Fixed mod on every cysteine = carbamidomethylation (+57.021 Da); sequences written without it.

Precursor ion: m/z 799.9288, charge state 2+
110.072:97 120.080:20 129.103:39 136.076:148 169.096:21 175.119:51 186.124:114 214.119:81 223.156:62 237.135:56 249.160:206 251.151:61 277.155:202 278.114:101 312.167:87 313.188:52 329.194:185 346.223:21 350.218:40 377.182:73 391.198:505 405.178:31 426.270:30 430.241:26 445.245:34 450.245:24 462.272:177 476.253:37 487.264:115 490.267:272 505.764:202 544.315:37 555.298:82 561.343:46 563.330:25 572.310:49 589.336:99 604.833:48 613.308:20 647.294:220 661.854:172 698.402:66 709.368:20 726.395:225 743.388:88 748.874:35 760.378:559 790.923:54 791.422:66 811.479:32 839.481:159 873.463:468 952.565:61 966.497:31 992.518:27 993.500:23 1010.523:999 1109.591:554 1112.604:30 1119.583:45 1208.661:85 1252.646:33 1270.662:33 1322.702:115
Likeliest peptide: LYNVVHILCGTPGR
Match confidence: 99%
Modifications: only the fixed ones
Explained intensity: 95%
Bonds covered: 12 of 13
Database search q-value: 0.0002
Protein: RNA helicase (PF3D7_0320800, O97285)
Location: 175-188
Stretches of unproven order: P12-G13
Identified fragments: 110.072 = immonium H, 136.076 = immonium Y, 175.119 = y1, 186.124 = NV-28 internal, 214.119 = NV internal, 223.156 = HI-28 internal, 237.135 = VH internal, 249.160 = a2, 251.151 = HI internal, 277.155 = b2, 278.114 = YN internal, 312.167 = y3-17, 313.188 = NVV internal, 329.194 = y3, 350.218 = VHI internal, 377.182 = YNV internal, 391.198 = b3, 430.241 = y4, 450.245 = NVVH internal, 462.272 = a4, 476.253 = YNVV internal, 487.264 = y5, 490.267 = b4, 505.764 = y9(2+), 555.298 = y10(2+), 561.343 = a5, 572.310 = b5-17, 589.336 = b5, 604.833 = y11(2+), 647.294 = y6, 661.854 = y12(2+), 698.402 = a6, 709.368 = b6-17, 726.395 = b6, 743.388 = y13(2+), 760.378 = y7, 790.923 = p-18(2+), 791.422 = p-17(2+), 811.479 = a7, 839.481 = b7, 873.463 = y8, 952.565 = b8, 992.518 = y9-18, 993.500 = y9-17, 1010.523 = y9, 1109.591 = y10, 1112.604 = b9, 1208.661 = y11, 1252.646 = b11-18, 1270.662 = b11, 1322.702 = y12

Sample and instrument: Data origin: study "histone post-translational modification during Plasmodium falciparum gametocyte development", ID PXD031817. The specimen is from Plasmodium falciparum 3D7. The study characterizes histone post-translational modifications in Plasmodium falciparum gametocytes across development. Histones were extracted from early (day 4, stage II), middle (day 8, stage III-IV) and late (day 12, stage V) gametocytes and analysed by mass spectrometry. Recorded for this sample: strain: 3D7; material: gametocytes; extract: acid-extracted histones, in-gel digest. The proteins were cleaved with trypsin. The mass spectrometer was Q Exactive Plus.